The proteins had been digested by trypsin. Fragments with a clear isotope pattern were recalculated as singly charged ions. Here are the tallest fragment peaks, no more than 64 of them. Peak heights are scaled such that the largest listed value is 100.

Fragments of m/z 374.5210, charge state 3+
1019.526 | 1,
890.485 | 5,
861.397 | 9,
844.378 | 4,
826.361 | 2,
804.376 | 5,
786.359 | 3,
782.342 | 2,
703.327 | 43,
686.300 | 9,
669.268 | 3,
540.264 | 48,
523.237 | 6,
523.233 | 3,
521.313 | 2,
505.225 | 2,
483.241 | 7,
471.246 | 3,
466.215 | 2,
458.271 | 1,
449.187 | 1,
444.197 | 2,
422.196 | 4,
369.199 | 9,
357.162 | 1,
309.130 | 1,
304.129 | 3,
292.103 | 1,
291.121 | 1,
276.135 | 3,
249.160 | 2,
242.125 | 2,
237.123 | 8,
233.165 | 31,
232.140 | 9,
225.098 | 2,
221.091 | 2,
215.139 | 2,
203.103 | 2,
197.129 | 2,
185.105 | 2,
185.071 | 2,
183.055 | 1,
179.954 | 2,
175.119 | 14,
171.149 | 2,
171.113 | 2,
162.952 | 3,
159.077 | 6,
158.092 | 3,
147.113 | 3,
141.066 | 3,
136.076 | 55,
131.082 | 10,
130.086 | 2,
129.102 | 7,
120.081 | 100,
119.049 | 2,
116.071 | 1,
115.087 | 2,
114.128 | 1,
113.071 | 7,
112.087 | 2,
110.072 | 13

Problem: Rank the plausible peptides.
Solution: FIGTYGNHGR (99%)

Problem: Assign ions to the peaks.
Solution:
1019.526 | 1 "?",
890.485 | 5 "?",
861.397 | 9 "y8+",
844.378 | 4 "?",
826.361 | 2 "?",
804.376 | 5 "y7+",
786.359 | 3 "y7-H2O+",
782.342 | 2 "?",
703.327 | 43 "y6+",
686.300 | 9 "y6-NH3+",
669.268 | 3 "?",
540.264 | 48 "y5+",
523.237 | 6 "y5-NH3+",
523.233 | 3 "?",
521.313 | 2 "?",
505.225 | 2 "?",
483.241 | 7 "y4+",
471.246 | 3 "?",
466.215 | 2 "y4-NH3+",
458.271 | 1 "?",
449.187 | 1 "?",
444.197 | 2 "?",
422.196 | 4 "y8-H2O++",
369.199 | 9 "y3+",
357.162 | 1 "?",
309.130 | 1 "internal GNH",
304.129 | 3 "?",
292.103 | 1 "?",
291.121 | 1 "?",
276.135 | 3 "?",
249.160 | 2 "?",
242.125 | 2 "y4++",
237.123 | 8 "?",
233.165 | 31 "a2+",
232.140 | 9 "y2+",
225.098 | 2 "?",
221.091 | 2 "internal YG",
215.139 | 2 "?",
203.103 | 2 "?",
197.129 | 2 "?",
185.105 | 2 "y3++",
185.071 | 2 "?",
183.055 | 1 "?",
179.954 | 2 "?",
175.119 | 14 "y1+",
171.149 | 2 "?",
171.113 | 2 "internal IG",
162.952 | 3 "?",
159.077 | 6 "internal GT",
158.092 | 3 "y1-NH3+",
147.113 | 3 "?",
141.066 | 3 "internal GT-H2O",
136.076 | 55 "immonium Y",
131.082 | 10 "internal GT-CO",
130.086 | 2 "?",
129.102 | 7 "?",
120.081 | 100 "immonium F",
119.049 | 2 "?",
116.071 | 1 "?",
115.087 | 2 "?",
114.128 | 1 "?",
113.071 | 7 "?",
112.087 | 2 "immonium R-NH3",
110.072 | 13 "immonium H"

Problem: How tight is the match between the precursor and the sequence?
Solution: The computed m/z is 374.5211; the error is therefore -0.2 ppm.

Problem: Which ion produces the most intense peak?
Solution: m/z 120.081 is immonium F: the immonium ion of phenylalanine.

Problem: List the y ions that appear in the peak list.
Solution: y1, y2, y3, y4, y5, y6, y7 and y8.

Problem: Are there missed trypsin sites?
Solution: None were missed.